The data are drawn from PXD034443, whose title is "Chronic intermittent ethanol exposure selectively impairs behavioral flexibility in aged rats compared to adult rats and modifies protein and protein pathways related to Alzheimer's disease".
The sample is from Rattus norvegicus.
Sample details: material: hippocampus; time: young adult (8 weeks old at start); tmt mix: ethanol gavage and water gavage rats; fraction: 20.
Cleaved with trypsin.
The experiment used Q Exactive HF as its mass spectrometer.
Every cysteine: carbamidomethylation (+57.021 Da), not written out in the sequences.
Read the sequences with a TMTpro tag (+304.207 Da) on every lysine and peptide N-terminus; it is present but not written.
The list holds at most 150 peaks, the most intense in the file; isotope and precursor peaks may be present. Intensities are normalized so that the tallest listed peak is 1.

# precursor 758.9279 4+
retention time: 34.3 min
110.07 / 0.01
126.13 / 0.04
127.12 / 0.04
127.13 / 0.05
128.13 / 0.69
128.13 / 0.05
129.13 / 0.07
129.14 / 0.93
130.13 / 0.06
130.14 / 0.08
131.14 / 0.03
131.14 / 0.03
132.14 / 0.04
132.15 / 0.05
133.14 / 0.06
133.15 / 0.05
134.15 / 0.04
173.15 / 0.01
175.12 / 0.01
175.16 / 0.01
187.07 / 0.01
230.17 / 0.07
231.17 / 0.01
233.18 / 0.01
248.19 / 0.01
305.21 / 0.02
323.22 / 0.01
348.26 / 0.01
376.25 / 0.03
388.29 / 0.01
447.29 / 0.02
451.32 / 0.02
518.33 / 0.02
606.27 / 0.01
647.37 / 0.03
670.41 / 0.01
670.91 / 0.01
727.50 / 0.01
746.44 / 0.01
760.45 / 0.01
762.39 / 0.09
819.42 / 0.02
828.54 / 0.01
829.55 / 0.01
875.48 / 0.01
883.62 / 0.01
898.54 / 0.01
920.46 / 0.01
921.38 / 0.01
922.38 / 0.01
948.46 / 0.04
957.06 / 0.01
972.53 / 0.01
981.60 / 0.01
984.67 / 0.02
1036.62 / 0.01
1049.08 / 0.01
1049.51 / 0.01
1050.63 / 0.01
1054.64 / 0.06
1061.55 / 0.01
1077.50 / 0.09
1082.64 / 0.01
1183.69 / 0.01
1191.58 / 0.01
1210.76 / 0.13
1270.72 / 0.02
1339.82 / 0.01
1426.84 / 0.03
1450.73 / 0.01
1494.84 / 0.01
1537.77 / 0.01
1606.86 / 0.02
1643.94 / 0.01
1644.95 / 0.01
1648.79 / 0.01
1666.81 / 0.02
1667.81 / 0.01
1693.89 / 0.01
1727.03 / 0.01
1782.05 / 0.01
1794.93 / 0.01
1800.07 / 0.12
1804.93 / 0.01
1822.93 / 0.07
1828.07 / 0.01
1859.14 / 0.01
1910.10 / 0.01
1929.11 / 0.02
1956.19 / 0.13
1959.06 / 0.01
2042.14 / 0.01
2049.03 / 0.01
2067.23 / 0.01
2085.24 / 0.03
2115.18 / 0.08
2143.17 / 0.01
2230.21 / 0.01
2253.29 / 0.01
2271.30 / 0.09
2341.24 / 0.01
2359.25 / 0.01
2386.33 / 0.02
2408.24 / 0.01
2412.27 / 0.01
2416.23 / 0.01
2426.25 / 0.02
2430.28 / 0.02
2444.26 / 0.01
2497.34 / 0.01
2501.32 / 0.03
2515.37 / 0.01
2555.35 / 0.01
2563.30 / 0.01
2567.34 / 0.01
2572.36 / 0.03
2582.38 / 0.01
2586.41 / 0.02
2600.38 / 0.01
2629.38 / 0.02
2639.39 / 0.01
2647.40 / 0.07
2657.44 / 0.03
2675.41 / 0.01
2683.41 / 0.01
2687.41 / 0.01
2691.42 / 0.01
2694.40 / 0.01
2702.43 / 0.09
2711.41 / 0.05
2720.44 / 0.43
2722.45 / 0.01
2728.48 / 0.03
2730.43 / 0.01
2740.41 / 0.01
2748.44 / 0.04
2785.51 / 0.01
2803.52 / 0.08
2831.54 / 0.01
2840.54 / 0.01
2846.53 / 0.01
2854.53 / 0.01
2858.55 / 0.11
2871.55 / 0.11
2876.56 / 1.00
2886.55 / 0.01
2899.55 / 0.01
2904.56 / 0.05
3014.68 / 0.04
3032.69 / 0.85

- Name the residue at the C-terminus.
  That is lysine (K).

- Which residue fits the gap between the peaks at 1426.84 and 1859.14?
  Measured gap 432.30 versus residue mass 432.30: a match to lysine (K) with a TMTpro tag.

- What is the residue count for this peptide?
  Length: 17 residues.

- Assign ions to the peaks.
    451.32 y1
  883.62 y2
  984.67 y3
  1210.76 y5
  1339.82 y6
  670.41 y6^2+
  1426.84 y7
  1859.14 y8
  1956.19 y9
  2085.24 y10
  2271.30 y12
  2386.33 y13
  2515.37 y14
  2586.41 y15
  2657.44 y16
  376.25 b1
  447.29 b2
  518.33 b3
  647.37 b4
  762.39 b5
  819.42 b6
  948.46 b7
  1077.50 b8
  1606.86 b10
  1693.89 b11
  1822.93 b12
  2049.03 b14
  2582.38 b16
  2067.23 y10-H2O
  2253.29 y12-H2O
  2497.34 y14-H2O
  1804.93 b12-H2O
  348.26 a1
  920.46 a7
  1049.51 a8
  1794.93 a12
  3032.69 parent
  746.44 internal-EPKS
  760.45 internal-PETK
  972.53 internal-PKSEPE
  305.21 whole tag
  126.13 reporter
  127.12 reporter
  127.13 reporter
  128.13 reporter
  128.13 reporter
  129.13 reporter
  129.14 reporter
  130.13 reporter
  130.14 reporter
  131.14 reporter
  131.14 reporter
  132.14 reporter
  132.15 reporter
  133.14 reporter
  133.15 reporter
  134.15 reporter
  670.91 y6^2+ iso1

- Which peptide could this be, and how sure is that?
  - AAAEDGEEPKSEPETKK, probability 0.99

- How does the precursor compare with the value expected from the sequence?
  Theoretical m/z 758.9278; mass error +0.2 ppm.

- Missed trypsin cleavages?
  Count: 2. Location: after K10 and K16.